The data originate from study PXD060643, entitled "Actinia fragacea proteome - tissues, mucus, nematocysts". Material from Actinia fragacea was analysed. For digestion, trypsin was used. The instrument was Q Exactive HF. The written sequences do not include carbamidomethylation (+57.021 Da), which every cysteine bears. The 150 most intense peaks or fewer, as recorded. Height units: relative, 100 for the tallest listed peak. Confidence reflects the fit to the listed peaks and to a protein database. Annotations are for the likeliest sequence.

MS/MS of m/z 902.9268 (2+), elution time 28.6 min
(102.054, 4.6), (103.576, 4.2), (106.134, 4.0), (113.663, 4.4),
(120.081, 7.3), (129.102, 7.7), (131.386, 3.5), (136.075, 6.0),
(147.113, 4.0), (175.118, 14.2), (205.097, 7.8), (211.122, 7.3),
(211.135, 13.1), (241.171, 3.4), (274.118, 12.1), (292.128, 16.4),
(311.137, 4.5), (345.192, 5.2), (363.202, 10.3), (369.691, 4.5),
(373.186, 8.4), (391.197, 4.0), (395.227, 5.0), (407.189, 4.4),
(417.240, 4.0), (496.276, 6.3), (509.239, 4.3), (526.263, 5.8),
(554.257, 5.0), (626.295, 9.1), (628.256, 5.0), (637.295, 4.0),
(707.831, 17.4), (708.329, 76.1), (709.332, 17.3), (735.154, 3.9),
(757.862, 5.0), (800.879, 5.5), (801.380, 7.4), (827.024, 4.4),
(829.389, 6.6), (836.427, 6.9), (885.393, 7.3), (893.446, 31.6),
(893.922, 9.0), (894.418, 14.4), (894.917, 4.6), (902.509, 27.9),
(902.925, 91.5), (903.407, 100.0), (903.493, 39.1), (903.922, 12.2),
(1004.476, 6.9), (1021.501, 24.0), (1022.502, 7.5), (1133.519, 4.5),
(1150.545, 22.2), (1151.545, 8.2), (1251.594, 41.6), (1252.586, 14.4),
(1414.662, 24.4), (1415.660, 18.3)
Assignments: 175.118 y1, 708.329 y6, 836.427 y7, 893.446 y8, 1021.501 y9, 1150.545 y10, 1251.594 y11, 626.295 y11++, 1414.662 y12, 707.831 y12++, 800.879 y14++, 829.389 y15++, 205.097 b2, 292.128 b3, 391.197 b4, 554.257 b5, 1004.476 y9-NH3, 1133.519 y10-NH3, 274.118 b3-H2O, 373.186 b4-H2O, 637.295 b6-H2O, 363.202 a4, 526.263 a5, 893.922 precursor-H2O++, 894.418 precursor-NH3++, 902.925 precursor++, 407.189 internal GSVY, 102.054 immonium E, 120.081 immonium F, 136.075 immonium Y, 709.332 y6 M+1, 801.380 y14++ M+1, 894.917 precursor-NH3++ M+1, 1022.502 y9 M+1, 1151.545 y10 M+1, 1415.660 y12 M+1
Leading candidate: FGSVYTEQGKPTGYDR, probability 0.99
Modifications: none
Monoisotopic mass: 1803.8428 Da
Mass error: -2.1 ppm
Matched intensity: 65%
Protein match: Dolichyl-diphosphooligosaccharide--protein glycosyltransferase subunit STT3A (LOC116300817, A0A6P8IG25)